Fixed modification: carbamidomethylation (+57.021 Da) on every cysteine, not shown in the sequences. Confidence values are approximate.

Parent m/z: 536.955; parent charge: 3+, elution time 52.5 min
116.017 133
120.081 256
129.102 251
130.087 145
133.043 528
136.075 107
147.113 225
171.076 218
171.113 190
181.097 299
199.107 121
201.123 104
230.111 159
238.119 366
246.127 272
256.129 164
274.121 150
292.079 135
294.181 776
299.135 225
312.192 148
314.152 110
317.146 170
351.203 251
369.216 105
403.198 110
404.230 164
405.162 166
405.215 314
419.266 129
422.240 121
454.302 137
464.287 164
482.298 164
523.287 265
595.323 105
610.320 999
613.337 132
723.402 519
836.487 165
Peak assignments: 147.113 = y1 +K; 294.181 = y2 +F; 422.240 = y3 +Q; 523.287 = y4 +T; 610.320 = y5 +S; 723.402 = y6 +L; 836.487 = y7 +L; 171.113 = b2 +LG; 369.216 = b4 +PT; 482.298 = b5 +L; 613.337 = b6 +M; 129.102 = y1-18; 130.087 = y1-17; 404.230 = y3-18; 405.215 = y3-17; 351.203 = b4-18; 464.287 = b5-18; 595.323 = b6-18; 454.302 = a5; 181.097 = int(PT-18); 199.107 = int(PT); 201.123 = int(LS); 238.119 = int(GPT-18); 246.127 = int(CL-28); 256.129 = int(GPT); 274.121 = int(CL); 292.079 = int(MC); 299.135 = int(STQ-18); 312.192 = int(PTL); 317.146 = int(STQ); 405.162 = int(LMC); 120.081 = immonium F; 133.043 = immonium C(cam)
Best hit: LGPTLMCLLSTQFK, 0.99
PTMs: only the fixed ones; Calculated mass: 1607.8415 Da; Backbone bonds with an ion: 11 of 13; Source protein: Peroxidasin homolog (PXDN, Q92626); Organism: Homo sapiens; Observed mass: 1607.843 Da

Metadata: Organism of origin: Homo sapiens. Experimental condition: health: Merkel cell carcinoma; material: extracellular vesicles (exosomes) from cell culture; strain: MCC13. Digestion of the proteins employed trypsin. Fragmentation type: HCD.